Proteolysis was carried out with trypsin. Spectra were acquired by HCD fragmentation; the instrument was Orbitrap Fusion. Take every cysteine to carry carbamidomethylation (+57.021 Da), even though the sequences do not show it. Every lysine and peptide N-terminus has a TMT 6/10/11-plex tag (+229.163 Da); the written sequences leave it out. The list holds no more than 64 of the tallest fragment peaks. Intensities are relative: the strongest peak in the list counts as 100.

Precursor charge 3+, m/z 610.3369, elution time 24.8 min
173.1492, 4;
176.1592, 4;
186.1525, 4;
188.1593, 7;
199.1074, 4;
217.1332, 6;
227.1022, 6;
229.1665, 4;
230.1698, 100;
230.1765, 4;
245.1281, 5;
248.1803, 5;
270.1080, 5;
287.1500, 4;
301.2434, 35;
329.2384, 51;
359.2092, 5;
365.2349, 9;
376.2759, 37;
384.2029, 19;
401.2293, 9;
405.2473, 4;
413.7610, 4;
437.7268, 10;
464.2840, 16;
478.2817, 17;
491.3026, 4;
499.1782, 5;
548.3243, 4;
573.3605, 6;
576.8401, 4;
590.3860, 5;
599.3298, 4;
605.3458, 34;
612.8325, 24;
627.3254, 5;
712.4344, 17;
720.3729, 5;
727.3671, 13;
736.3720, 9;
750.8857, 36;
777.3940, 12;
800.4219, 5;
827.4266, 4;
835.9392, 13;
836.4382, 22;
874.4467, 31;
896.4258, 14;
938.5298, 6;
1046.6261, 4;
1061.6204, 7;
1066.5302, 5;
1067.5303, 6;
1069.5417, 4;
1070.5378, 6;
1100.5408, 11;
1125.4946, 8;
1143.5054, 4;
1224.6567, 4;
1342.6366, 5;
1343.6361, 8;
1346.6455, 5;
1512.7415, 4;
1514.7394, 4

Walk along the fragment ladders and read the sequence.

Precursor neutral mass is 1827.989 Da (m/z 610.3369, charge state 3+).

From the C-terminus, the y series, with water plus one proton (19.018) as its origin:
y1 376.2759: +357.2581 = K(+229.16)
y2 491.3026: +115.0267 = D
y3 548.3243: +57.0217 = G
y4 605.3458: +57.0215 = G
y5 720.3729: +115.0271 = D
y6 777.3940: +57.0211 = G
y7 874.4467: +97.0527 = P
y9 1100.5408: +226.0941 = a gap, perhaps E + P
How far from the last y ion to MH+? 728.46 = a gap that this step does not resolve

The b series goes from the N-terminus, and its starting value is a proton (1.007):
b1 329.2384: +328.2311 = V with the terminal +229.16
b3 573.3605: +244.1221 = a gap, perhaps F + P, or L/I + M
b? 1224.6567: +651.2962 = a gap that this step does not resolve

From b 573.3605, y 1100.5408 and the neutral mass: 156.10 = R

Partial sequence: V{244.1221}R{226.0941}PGDGGDK.

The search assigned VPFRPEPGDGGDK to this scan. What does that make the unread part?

244.1221: PF, 244.121 by calculation
226.0941: PE, 226.095 by calculation
The peptide's calculated mass is 1827.988 Da.

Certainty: confident, 99%
What each peak is:
376.2759,y1
491.3026,y2
548.3243,y3
605.3458,y4
720.3729,y5
777.3940,y6
874.4467,y7
437.7268,y7^2
1100.5408,y9
750.8857,y12^2
329.2384,b1
573.3605,b3
365.2349,b4^2
413.7610,b5^2
478.2817,b6^2
1224.6567,b9
612.8325,b9^2
727.3671,b12^2
712.4344,b4-NH3
405.2473,b5-NH3^2
938.5298,b6-NH3
301.2434,a1
199.1074,int PE-CO
217.1332,int PF-CO
227.1022,int PE
245.1281,int PF
270.1080,int PGD
401.2293,int PFR
499.1782,int PGDGGD
627.3254,int PFRPE
230.1698,cleaved tag